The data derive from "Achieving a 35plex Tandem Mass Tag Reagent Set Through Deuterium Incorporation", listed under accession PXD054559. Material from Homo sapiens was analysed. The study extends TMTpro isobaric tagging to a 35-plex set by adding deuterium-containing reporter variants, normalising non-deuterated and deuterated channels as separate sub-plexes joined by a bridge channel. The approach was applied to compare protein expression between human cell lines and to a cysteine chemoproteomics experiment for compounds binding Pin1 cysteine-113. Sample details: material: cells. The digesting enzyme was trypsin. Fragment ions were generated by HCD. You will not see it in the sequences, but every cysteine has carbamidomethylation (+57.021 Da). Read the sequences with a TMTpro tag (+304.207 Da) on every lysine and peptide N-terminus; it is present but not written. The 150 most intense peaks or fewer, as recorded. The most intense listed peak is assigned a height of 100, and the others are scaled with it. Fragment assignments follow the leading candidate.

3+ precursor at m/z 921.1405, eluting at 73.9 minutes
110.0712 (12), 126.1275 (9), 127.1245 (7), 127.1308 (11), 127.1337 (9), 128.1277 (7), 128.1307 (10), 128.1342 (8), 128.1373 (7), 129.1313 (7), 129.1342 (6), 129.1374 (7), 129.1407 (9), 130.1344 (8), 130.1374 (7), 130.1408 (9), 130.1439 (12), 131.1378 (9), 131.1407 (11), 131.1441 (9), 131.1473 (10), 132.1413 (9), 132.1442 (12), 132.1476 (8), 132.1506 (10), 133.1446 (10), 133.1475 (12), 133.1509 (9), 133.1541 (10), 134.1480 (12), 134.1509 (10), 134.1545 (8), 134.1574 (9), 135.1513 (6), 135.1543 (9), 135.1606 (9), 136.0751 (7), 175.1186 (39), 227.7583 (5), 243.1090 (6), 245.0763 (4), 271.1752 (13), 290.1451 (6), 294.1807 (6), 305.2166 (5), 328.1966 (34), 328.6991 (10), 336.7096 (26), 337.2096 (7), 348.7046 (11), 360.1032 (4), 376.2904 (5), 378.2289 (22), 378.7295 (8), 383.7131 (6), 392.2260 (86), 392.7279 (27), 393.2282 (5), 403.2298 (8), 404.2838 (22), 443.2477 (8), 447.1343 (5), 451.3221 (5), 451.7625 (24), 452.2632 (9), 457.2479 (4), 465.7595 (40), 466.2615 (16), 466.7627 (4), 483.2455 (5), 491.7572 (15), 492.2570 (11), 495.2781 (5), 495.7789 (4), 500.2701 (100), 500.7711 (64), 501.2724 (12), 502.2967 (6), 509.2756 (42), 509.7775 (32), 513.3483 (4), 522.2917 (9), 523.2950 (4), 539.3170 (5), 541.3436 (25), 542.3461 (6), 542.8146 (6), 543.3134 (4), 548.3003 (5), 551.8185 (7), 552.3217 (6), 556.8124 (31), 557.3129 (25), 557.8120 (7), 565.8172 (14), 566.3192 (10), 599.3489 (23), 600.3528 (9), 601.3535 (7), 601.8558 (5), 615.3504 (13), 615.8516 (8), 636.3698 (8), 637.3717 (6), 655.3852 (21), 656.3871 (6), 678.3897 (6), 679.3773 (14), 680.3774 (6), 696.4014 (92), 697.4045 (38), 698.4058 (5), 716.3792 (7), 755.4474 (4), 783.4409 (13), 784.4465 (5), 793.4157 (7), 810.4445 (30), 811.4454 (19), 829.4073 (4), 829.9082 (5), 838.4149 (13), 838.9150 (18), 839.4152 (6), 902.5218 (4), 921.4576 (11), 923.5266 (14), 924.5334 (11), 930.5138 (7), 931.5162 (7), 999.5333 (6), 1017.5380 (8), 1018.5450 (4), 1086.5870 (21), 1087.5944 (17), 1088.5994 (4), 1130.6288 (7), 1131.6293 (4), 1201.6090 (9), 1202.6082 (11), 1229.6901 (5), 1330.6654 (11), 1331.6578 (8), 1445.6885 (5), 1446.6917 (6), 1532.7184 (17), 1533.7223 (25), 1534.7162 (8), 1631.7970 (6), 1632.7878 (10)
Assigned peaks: 175.1186 = y1 +R, 290.1451 = y2 +D, 403.2298 = y3 +I, 502.2967 = y4 +V, 599.3489 = y5 +P, 696.4014 = y6 +P, 348.7046 = y6++, 810.4445 = y7 +N, 923.5266 = y8 +L, 1086.5870 = y9 +Y, 1201.6090 = y10 +D, 1330.6654 = y11 +E, 1445.6885 = y12 +D, 1532.7184 = y13 +S, 1631.7970 = y14 +V, 404.2838 = b1 +V, 541.3436 = b2 +H, 271.1752 = b2++, 655.3852 = b3 +N, 328.1966 = b3++, 783.4409 = b4 +Q, 392.2260 = b4++, 930.5138 = b5 +F, 465.7595 = b5++, 1017.5380 = b6 +S, 509.2756 = b6++, 1130.6288 = b7 +L, 565.8172 = b7++, 1229.6901 = b8 +V, 615.3504 = b8++, 716.3792 = b10++ +SD, 838.4149 = b12++ +ED, 678.3897 = y6-H2O, 679.3773 = y6-NH3, 793.4157 = y7-NH3, 383.7131 = b4-NH3++, 457.2479 = b5-NH3++, 999.5333 = b6-H2O, 500.2701 = b6-H2O++, 556.8124 = b7-H2O++, 829.4073 = b12-H2O++, 829.9082 = b12-NH3++, 376.2904 = a1, 513.3483 = a2, 755.4474 = a4, 243.1090 = NQ internal, 245.0763 = DE internal, 294.1807 = PPV internal, 360.1032 = DED internal, 447.1343 = SDED internal, 522.2917 = PPVID internal, 110.0712 = H immonium, 136.0751 = Y immonium, 305.2166 = cleaved tag, 126.1275 = tag reporter, 127.1245 = tag reporter, 127.1308 = tag reporter, 127.1337 = tag reporter, 128.1277 = tag reporter, 128.1307 = tag reporter, 128.1342 = tag reporter, 128.1373 = tag reporter, 129.1313 = tag reporter, 129.1342 = tag reporter, 129.1374 = tag reporter, 129.1407 = tag reporter, 130.1344 = tag reporter, 130.1374 = tag reporter, 130.1408 = tag reporter, 130.1439 = tag reporter, 131.1378 = tag reporter, 131.1407 = tag reporter, 131.1441 = tag reporter, 131.1473 = tag reporter, 132.1413 = tag reporter, 132.1442 = tag reporter, 132.1476 = tag reporter, 132.1506 = tag reporter, 133.1446 = tag reporter, 133.1475 = tag reporter, 133.1509 = tag reporter, 133.1541 = tag reporter, 134.1480 = tag reporter, 134.1509 = tag reporter, 134.1545 = tag reporter, 134.1574 = tag reporter, 135.1513 = tag reporter, 135.1543 = tag reporter, 135.1606 = tag reporter, 328.6991 = b3++ iso1, 392.7279 = b4++ iso1, 393.2282 = b4++ iso2, 466.2615 = b5++ iso1, 466.7627 = b5++ iso2, 500.7711 = b6-H2O++ iso1, 501.2724 = b6-H2O++ iso2, 509.7775 = b6++ iso1, 523.2950 = PPVID internal iso1, 542.3461 = b2 iso1, 557.3129 = b7-H2O++ iso1, 557.8120 = b7-H2O++ iso2, 566.3192 = b7++ iso1, 600.3528 = y5 iso1, 601.3535 = y5 iso2, 615.8516 = b8++ iso1, 656.3871 = b3 iso1, 680.3774 = y6-NH3 iso1, 697.4045 = y6 iso1, 698.4058 = y6 iso2, 784.4465 = b4 iso1, 811.4454 = y7 iso1, 838.9150 = b12++ iso1, 839.4152 = b12++ iso2, 924.5334 = y8 iso1, 931.5162 = b5 iso1, 1018.5450 = b6 iso1, 1087.5944 = y9 iso1, 1088.5994 = y9 iso2, 1131.6293 = b7 iso1, 1202.6082 = y10 iso1, 1331.6578 = y11 iso1, 1446.6917 = y12 iso1, 1533.7223 = y13 iso1, 1534.7162 = y13 iso2, 1632.7878 = y14 iso1
Suggested sequence: VHNQFSLVSDEDYLNPPVIDR (confident)
PTMs: only the fixed ones
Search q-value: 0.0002
From protein: Intermembrane lipid transfer protein VPS13C (VPS13C, Q709C8)
Location: 1271-1291